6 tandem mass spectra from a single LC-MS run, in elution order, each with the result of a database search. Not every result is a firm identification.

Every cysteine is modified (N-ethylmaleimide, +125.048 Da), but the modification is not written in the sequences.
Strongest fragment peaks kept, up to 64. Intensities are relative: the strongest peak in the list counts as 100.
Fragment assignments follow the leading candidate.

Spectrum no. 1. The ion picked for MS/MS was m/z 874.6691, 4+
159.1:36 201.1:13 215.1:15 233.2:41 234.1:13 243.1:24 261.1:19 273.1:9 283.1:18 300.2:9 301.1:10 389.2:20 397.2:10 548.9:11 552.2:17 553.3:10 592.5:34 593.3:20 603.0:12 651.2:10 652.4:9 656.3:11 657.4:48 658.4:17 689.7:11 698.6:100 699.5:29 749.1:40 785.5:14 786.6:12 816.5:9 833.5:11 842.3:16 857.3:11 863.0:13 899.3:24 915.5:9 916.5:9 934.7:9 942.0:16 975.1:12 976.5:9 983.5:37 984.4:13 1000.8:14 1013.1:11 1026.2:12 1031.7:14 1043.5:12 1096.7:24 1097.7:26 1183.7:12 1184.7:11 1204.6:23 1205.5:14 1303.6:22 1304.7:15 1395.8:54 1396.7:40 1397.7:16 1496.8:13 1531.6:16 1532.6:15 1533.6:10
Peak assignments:
| m/z | ion |
|---|---|
| 159.1 | imm(W) |
| 233.2 | a(2) |
| 234.1 | y(2) |
| 243.1 | b(2)-H2O |
| 261.1 | b(2) |
| 389.2 | b(3) |
| 548.9 | y(11) 2+ |
| 552.2 | b(4) |
| 592.5 | y(12) 2+ |
| 603.0 | b(10) 2+ |
| 651.2 | b(5) |
| 657.4 | y(7) |
| 658.4 | y(7) isotope |
| 698.6 | y(14) 2+ |
| 749.1 | y(15) 2+ |
| 785.5 | y(8) |
| 842.3 | y(16) 2+ |
| 934.7 | y(18) 2+ |
| 983.5 | y(19) 2+ |
| 1000.8 | b(16) 2+ |
| 1096.7 | y(11) |
| 1183.7 | y(12) |
| 1184.7 | y(12) isotope |
| 1204.6 | b(10) |
| 1205.5 | b(10) isotope |
| 1303.6 | b(11) |
| 1304.7 | b(11) isotope |
| 1395.8 | y(14) |
| 1396.7 | y(14) isotope |
| 1496.8 | y(15) |
| 1531.6 | b(12) |
| 1532.6 | b(12) isotope |
Proposed peptide: [Acetyl]-AFQYVETHGEVCPANWTPDSPTIKPSPAASK, probability 30% / something unlisted, probability 70%

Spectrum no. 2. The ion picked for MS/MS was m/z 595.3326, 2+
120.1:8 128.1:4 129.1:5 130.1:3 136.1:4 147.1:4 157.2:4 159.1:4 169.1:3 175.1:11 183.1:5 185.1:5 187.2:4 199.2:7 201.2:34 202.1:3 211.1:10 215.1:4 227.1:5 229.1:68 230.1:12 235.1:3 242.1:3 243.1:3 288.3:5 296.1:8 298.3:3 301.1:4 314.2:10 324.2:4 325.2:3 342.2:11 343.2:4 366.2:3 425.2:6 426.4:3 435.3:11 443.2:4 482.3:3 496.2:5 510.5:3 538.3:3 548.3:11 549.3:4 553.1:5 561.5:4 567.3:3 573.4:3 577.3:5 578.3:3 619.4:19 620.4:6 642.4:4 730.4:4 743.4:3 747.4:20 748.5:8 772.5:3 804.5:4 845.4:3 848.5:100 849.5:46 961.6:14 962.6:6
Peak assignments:
| m/z | ion |
|---|---|
| 120.1 | imm(F) |
| 157.2 | y(1)-H2O |
| 175.1 | y(1) |
| 201.2 | a(2) |
| 211.1 | b(2)-H2O |
| 229.1 | b(2) |
| 288.3 | y(2) |
| 314.2 | a(3) |
| 324.2 | b(3)-H2O |
| 342.2 | b(3) |
| 425.2 | b(4)-H2O |
| 435.3 | y(3) |
| 443.2 | b(4) |
| 548.3 | y(4) |
| 549.3 | y(4) isotope |
| 619.4 | y(5) |
| 620.4 | y(5) isotope |
| 642.4 | b(6) |
| 730.4 | y(6)-NH3 |
| 747.4 | y(6) |
| 748.5 | y(6) isotope |
| 848.5 | y(7) |
| 849.5 | y(7) isotope |
| 961.6 | y(8) |
| 962.6 | y(8) isotope |
Proposed peptide: [Acetyl]-DAITQALFLR, probability 50% / something unlisted, probability 50%

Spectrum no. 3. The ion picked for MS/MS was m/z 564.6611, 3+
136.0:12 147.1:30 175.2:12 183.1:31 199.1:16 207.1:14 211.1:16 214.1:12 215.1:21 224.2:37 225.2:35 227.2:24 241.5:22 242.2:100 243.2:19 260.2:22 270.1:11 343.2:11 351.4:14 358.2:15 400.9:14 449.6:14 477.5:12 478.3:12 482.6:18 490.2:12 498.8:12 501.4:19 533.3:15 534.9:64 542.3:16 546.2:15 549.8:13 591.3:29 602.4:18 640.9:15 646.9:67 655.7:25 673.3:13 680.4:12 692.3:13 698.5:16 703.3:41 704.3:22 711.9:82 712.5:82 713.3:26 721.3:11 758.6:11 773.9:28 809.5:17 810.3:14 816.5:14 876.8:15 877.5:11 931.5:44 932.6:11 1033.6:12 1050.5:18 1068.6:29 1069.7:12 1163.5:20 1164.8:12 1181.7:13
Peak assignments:
| m/z | ion |
|---|---|
| 147.1 | y(1) |
| 242.2 | y(2)-H2O or a(2) |
| 260.2 | y(2) |
| 270.1 | b(2) |
| 501.4 | y(5) |
| 534.9 | y(10) 2+ |
| 591.3 | y(11) 2+ |
| 602.4 | y(6) |
| 703.3 | y(7) |
| 704.3 | y(7) isotope |
| 711.9 | y(13) 2+ |
| 773.9 | b(14) 2+ |
| 816.5 | y(8) |
| 931.5 | y(9) |
| 932.6 | y(9) isotope |
| 1068.6 | y(10) |
| 1069.7 | y(10) isotope |
| 1181.7 | y(11) |
Proposed peptide: [Acetyl]-NILQLHDLTTGALLK, probability 85% / something unlisted, probability 15%
Order not fixed by the main ion series: N1-I2, L3-Q4, G11-L13

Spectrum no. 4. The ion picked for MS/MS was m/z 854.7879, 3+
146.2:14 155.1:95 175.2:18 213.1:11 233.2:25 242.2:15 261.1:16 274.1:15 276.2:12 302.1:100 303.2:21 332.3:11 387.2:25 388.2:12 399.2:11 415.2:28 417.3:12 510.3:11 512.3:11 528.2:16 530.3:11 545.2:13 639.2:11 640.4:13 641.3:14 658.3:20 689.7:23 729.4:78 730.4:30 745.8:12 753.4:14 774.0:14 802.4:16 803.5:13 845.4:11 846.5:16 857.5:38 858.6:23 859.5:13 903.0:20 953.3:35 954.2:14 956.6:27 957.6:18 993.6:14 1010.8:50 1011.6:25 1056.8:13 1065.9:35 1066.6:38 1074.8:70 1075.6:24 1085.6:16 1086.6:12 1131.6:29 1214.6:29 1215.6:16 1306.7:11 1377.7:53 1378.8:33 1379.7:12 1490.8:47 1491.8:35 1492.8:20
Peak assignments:
| m/z | ion |
|---|---|
| 155.1 | b(2) |
| 175.2 | y(1) |
| 274.1 | a(3) |
| 302.1 | b(3) |
| 387.2 | y(3)-H2O |
| 415.2 | b(4) |
| 640.4 | b(6)-H2O |
| 641.3 | b(6)-NH3 |
| 658.3 | b(6) |
| 689.7 | y(11) 2+ |
| 729.4 | y(6) |
| 730.4 | y(6) isotope |
| 745.8 | y(12) 2+ |
| 802.4 | y(13) 2+ |
| 846.5 | b(8) |
| 857.5 | y(7) |
| 858.6 | y(7) isotope |
| 903.0 | y(15) 2+ |
| 953.3 | y(16) 2+ |
| 956.6 | y(8) |
| 957.6 | y(8) isotope |
| 1010.8 | y(17) 2+ |
| 1074.8 | y(18) 2+ |
| 1085.6 | y(9) |
| 1086.6 | y(9) isotope |
| 1131.6 | y(19) 2+ |
| 1214.6 | y(10) |
| 1215.6 | y(10) isotope |
| 1377.7 | y(11) |
| 1378.8 | y(11) isotope |
| 1490.8 | y(12) |
| 1491.8 | y(12) isotope |
Proposed peptide: [Delta:H(2)C(2)]-AGFIQDTSLILYEEVKPNLTER, probability 85% / something unlisted, probability 15%
Order not fixed by the main ion series: A1-G2, P17-E21

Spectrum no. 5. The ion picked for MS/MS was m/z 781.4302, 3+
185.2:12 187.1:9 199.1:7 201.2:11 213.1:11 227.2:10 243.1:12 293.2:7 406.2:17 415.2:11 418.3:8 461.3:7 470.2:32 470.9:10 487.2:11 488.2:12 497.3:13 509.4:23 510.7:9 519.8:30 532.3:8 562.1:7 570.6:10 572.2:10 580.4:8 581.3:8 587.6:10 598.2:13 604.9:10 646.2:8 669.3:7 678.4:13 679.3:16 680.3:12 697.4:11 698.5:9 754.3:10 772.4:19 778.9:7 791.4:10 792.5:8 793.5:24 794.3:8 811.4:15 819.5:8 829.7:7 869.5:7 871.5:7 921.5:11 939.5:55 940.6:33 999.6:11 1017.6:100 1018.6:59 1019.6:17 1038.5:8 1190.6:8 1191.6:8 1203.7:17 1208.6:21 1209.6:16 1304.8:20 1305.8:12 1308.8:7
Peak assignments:
| m/z | ion |
|---|---|
| 293.2 | b(2) |
| 406.2 | b(7) 2+ |
| 418.3 | y(4) |
| 470.2 | b(8) 2+ |
| 497.3 | b(4) |
| 509.4 | y(9) 2+ |
| 519.8 | b(9) 2+ |
| 570.6 | b(10) 2+ |
| 598.2 | b(5) |
| 604.9 | b(11)-H2O 2+ |
| 669.3 | a(6) |
| 678.4 | y(6) |
| 679.3 | b(6)-H2O |
| 697.4 | b(6) |
| 791.4 | y(7) |
| 793.5 | b(7)-H2O |
| 794.3 | b(7)-H2O isotope |
| 811.4 | b(7) |
| 921.5 | b(8)-H2O |
| 939.5 | b(8) |
| 940.6 | b(8) isotope |
| 999.6 | y(9)-H2O |
| 1017.6 | y(9) |
| 1018.6 | y(9) isotope |
| 1038.5 | b(9) |
| 1203.7 | y(11) |
| 1208.6 | b(11)-H2O |
| 1209.6 | b(11)-H2O isotope |
| 1304.8 | y(12) |
| 1305.8 | y(12) isotope |
Proposed peptide: [Acetyl]-IHGFTVNQVTSVPELFLTAVK, probability 90%
Source protein: Presequence protease, mitochondrial (PITRM1, Q5JRX3); Location: 46-66; Protein's organism: Homo sapiens; Order not fixed by the main ion series: I1-H2, G3-F4, S11-V12, P13-E14, F16-L17, T18-K21

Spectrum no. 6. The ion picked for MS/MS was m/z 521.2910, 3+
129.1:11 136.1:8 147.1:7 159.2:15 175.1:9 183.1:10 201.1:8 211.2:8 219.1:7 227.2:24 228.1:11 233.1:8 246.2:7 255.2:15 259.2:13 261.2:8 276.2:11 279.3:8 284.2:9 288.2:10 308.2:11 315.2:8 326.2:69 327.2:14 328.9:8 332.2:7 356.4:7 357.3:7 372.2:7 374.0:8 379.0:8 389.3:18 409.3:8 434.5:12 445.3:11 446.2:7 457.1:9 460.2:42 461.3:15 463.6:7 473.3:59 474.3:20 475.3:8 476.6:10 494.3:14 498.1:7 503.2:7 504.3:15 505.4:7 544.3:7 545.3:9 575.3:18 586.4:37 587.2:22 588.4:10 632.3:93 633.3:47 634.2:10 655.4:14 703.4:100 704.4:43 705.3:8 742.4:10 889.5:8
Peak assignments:
| m/z | ion |
|---|---|
| 175.1 | y(1) |
| 227.2 | a(2) |
| 255.2 | b(2) |
| 259.2 | y(2)-NH3 |
| 276.2 | y(2) |
| 288.2 | y(5) 2+ |
| 308.2 | b(3)-H2O |
| 326.2 | b(3) |
| 389.3 | y(3) |
| 445.3 | y(9) 2+ or a(4) |
| 460.2 | y(4) |
| 461.3 | y(4) isotope |
| 473.3 | b(4) |
| 474.3 | b(4) isotope |
| 494.3 | b(10) 2+ |
| 545.3 | y(11) 2+ |
| 575.3 | y(5) |
| 586.4 | b(5) |
| 632.3 | y(6) |
| 633.3 | y(6) isotope |
| 655.4 | b(6)-H2O |
| 703.4 | y(7) |
| 704.4 | y(7) isotope |
| 742.4 | b(7)-H2O |
| 889.5 | y(9) |
Proposed peptide: [Acetyl]-VLAFLSSVAGDALTR, probability 90%
Order not fixed by the main ion series: V1-L2, S7-V8

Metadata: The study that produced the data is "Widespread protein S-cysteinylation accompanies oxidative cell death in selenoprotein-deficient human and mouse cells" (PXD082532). The study covers Homo sapiens and Mus musculus. In situ TCA precipitation, lysis with NEM thiol blocking, acetone re-precipitation, in-gel trypsin digestion; C18 nanoLC 130-min gradient, Orbitrap Fusion Lumos with FAIMS (-40/-55/-70 V), DDA with HCD and ion-trap MS2. The sample: extract: in-gel tryptic digest. The proteins were cleaved with trypsin. The spectra come from Orbitrap Fusion Lumos, and fragmentation was by HCD. Fragment masses are of low resolution, good to about 0.5 m/z.